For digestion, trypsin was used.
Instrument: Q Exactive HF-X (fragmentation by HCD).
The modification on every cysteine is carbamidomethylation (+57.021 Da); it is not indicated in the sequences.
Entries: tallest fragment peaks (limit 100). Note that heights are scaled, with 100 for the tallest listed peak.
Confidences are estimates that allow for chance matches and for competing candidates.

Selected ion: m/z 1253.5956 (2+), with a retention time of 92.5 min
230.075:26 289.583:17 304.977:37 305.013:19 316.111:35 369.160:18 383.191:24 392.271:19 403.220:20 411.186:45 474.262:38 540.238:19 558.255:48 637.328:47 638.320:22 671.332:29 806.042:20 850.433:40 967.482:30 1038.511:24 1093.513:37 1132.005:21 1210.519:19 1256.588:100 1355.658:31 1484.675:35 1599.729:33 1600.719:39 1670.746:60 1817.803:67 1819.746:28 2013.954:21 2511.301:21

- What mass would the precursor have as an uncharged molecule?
  Neutral mass = 2 × (m/z − 1.00728) = 2505.177 Da.

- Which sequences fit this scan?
  EEGLFLFADEVYQDNVYAQGAK (99%)

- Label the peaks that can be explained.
  230.075: internal DN, 316.111: b3, 403.220: y4, 411.186: b4-H2O, 474.262: y5, 558.255: b5-H2O, 637.328: y6, 671.332: b6-H2O, 850.433: y8, 1093.513: y10, 1256.588: y11, 1355.658: y12, 1484.675: y13, 1599.729: y14, 1670.746: y15, 1817.803: y16

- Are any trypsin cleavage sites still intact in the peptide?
  No.

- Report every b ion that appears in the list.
  b3.

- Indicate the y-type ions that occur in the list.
  y4, y5, y6, y8, y10, y11, y12, y13, y14, y15 and y16.

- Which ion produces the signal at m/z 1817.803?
  Peak at m/z 1817.803, assigned y16: the last 16 residues (FADEVYQDNVYAQGAK), charge 1+.